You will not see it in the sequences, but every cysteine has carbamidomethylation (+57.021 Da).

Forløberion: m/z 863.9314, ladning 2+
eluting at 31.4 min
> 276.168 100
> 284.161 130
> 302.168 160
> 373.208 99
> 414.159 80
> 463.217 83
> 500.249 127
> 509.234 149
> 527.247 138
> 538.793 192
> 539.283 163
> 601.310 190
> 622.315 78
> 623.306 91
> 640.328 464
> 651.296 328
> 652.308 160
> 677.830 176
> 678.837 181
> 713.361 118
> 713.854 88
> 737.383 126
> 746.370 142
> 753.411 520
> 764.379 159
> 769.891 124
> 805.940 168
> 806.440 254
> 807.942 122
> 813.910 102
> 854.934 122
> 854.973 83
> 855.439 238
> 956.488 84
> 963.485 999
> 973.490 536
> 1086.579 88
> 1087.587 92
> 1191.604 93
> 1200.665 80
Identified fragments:
y8	963.49
b6	651.30
parent-H2O++ isotope	855.44
y9++	538.79
y11++	677.83
b3	302.17
b7	764.38
b7-H2O	746.37
b3-H2O	284.16
y13++	769.89
parent-H2O++	854.93
y12++	713.36
y2	276.17
b4	373.21
y10	1191.60
int(LAYD)	463.22
Assignment: TSLAYDIPGKFEETR
Confidence: 99%
Calculated mass: 1725.8574 Da
Error: -5.3 ppm
Bonds covered: 7 of 14
Neutral mass: 1725.848 Da
Termini: one end was not made by the enzyme
Residues the ladder does not order: T1-S2, P8-E13, T14-R15

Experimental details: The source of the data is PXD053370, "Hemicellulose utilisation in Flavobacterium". Taxonomy: Flavobacterium sp. F52. Sample conditions: strain: DSM2064 (UW101); material: whole cells; medium: minimal A medium with glucose. enzyme=trypsin. Instrument | Orbitrap Fusion.